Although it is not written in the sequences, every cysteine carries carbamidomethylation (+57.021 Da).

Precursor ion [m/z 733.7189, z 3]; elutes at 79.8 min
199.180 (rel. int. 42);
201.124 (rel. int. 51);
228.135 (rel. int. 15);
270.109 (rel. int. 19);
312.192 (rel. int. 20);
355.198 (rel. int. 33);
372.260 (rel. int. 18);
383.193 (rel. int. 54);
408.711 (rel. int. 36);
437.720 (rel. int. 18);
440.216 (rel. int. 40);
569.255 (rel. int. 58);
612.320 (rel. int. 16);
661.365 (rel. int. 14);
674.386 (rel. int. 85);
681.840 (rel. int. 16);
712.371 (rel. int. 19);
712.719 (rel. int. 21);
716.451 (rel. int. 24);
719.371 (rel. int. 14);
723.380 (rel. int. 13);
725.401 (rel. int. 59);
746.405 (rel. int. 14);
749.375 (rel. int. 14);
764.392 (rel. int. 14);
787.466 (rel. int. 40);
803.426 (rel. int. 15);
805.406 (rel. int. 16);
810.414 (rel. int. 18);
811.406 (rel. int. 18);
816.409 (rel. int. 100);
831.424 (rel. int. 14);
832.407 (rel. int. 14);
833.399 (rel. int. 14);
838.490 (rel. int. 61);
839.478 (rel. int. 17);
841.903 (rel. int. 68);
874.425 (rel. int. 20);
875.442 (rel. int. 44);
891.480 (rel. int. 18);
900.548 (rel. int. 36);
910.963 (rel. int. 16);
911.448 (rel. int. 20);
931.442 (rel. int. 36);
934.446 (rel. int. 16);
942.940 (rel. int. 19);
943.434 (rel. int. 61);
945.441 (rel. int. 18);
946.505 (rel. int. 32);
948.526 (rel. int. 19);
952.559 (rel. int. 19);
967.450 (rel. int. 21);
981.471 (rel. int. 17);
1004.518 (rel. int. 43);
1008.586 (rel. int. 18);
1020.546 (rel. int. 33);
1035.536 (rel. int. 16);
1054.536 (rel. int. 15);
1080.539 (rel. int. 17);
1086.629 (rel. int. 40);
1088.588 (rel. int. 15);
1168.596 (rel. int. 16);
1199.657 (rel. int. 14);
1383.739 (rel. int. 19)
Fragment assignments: none made
Leading candidate: no reliable match

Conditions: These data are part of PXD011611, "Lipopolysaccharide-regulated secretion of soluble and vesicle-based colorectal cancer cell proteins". Sampled organism(s): Homo sapiens. Conditions of this sample: health: colorectal cancer. The sample was digested using trypsin. Run on Q Exactive, fragmented with HCD.